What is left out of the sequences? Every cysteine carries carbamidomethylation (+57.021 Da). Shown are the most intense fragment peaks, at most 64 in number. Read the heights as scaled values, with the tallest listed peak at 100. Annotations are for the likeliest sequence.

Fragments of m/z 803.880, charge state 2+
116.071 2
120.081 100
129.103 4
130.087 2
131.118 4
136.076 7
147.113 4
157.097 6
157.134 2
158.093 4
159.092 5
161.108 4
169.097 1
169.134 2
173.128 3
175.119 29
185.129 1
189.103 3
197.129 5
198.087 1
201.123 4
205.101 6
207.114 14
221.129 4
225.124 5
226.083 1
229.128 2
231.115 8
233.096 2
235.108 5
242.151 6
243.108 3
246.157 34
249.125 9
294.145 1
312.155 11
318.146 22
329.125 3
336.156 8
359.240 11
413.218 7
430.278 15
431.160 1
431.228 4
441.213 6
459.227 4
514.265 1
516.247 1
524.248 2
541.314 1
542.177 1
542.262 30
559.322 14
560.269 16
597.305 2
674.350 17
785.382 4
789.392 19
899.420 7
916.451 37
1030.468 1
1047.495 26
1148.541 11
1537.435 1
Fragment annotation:
  175.12 y1+
  246.16 y2+
  359.24 y3+
  430.28 y4+
  559.32 y5+
  674.35 y6+
  916.45 y8+
  1047.50 y9+
  524.25 y9++
  1148.54 y10+
  225.12 b2+
  312.16 b3+
  459.23 b4+
  560.27 b5+
  158.09 y1-NH3+
  229.13 y2-NH3+
  541.31 y5-H2O+
  785.38 y7-NH3+
  899.42 y8-NH3+
  1030.47 y9-NH3+
  207.11 b2-H2O+
  294.15 b3-H2O+
  441.21 b4-H2O+
  542.26 b5-H2O+
  197.13 a2+
  431.23 a4+
  157.13 int AI-CO
  173.13 int LS-CO
  185.13 int AI
  201.12 int LS
  205.10 int TM-CO
  221.13 int FT-CO
  231.12 int FT-H2O
  233.10 int TM
  235.11 int SF
  243.11 int NQ
  249.13 int FT
  318.15 int SFT-H2O
  336.16 int SFT
  120.08 immonium F
Putative IDs: {"(-17.03)-QLSFTMNQDEAIAR": "confident, 99%"}
Calculated monoisotopic mass: 1605.7457 Da
Cleavages seen: 11 of 13
Observed mass: 1605.745 Da

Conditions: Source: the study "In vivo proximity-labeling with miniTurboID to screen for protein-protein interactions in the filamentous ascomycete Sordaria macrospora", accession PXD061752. The biological material was derived from Sordaria macrospora. Mycelium grown 3 days in BMM, biotin pulse; lysis, Strep-Tactin affinity capture of biotinylated proteins, SDS-PAGE, in-gel trypsin digestion, C18 StageTips; nanoLC C18 on Q Exactive HF, data-dependent top10 HCD; MaxQuant LFQ. Recorded for this sample: material: mycelium, biotin affinity-enriched proteins; medium: Biomalt maize medium. The protein sample was treated with trypsin for digestion. Note that the instrument was Q Exactive HF. Where isotope peaks gave a fragment's charge, it was converted to its singly charged m/z.